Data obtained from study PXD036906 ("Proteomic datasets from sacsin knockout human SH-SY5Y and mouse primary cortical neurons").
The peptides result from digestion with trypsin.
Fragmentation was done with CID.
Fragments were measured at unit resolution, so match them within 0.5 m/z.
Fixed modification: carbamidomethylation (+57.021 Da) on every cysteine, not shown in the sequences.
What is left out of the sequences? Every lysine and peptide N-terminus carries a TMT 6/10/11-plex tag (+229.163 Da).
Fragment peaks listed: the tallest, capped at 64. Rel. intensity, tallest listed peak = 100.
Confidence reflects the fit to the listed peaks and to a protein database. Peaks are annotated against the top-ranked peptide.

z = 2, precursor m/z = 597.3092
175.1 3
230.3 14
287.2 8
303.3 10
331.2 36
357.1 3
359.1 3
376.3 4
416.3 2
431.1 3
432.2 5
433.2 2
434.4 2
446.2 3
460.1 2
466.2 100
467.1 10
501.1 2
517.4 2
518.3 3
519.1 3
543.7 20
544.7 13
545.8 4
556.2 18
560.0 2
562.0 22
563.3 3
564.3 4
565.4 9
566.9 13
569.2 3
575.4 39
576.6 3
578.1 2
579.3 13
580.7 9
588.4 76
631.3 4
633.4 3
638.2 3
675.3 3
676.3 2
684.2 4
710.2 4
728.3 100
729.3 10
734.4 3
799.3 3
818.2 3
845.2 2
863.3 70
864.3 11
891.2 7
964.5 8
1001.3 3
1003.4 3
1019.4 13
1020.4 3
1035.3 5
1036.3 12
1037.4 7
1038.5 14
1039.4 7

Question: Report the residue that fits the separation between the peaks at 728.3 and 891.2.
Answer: For a gap of 162.9, the match is tyrosine (Y), with residue mass 163.1.

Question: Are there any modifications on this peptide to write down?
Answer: None to report.

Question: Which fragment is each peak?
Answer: 175.1: y1 +R | 466.2: y3 +YQ | 638.2: y5 +GD | 863.3: y7 +PQ | 432.2: y7++ | 331.2: b1 +T | 556.2: b3 +PQ | 728.3: b5 +GD | 891.2: b6 +Y | 1019.4: b7 +Q | 845.2: y7-H2O | 710.2: b5-H2O | 1001.3: b7-H2O | 303.3: y2 or a1 | 588.4: prec-H2O++ | 467.1: y3 13C | 729.3: b5 13C | 864.3: y7 13C | 1020.4: b7 13C

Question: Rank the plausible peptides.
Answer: TPQGDYQR - very high